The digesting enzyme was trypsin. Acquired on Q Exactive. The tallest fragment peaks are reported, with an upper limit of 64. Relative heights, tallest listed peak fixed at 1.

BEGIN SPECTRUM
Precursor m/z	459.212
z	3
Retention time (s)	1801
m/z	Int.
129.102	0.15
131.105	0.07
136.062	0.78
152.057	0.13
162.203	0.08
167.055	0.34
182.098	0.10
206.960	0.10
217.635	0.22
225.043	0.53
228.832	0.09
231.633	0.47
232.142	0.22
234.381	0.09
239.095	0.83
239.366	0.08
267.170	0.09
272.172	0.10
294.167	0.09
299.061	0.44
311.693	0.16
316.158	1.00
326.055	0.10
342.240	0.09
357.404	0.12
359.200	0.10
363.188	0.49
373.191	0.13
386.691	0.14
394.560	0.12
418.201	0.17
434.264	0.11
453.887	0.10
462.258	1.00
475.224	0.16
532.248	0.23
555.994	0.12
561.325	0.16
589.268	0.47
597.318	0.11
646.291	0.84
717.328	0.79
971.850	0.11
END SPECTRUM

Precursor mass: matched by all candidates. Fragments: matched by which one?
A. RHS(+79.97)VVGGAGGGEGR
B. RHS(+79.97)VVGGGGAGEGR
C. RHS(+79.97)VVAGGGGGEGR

(C)

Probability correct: 0.99
Assignments: 232.14 y2; 418.20 y4; 475.22 y5; 532.25 y6; 589.27 y7; 646.29 y8; 717.33 y9; 294.17 b2; 363.19 b3-H3PO4; 182.10 b3-H3PO4^2; 462.26 b4-H3PO4; 231.63 b4-H3PO4^2; 561.33 b5-H3PO4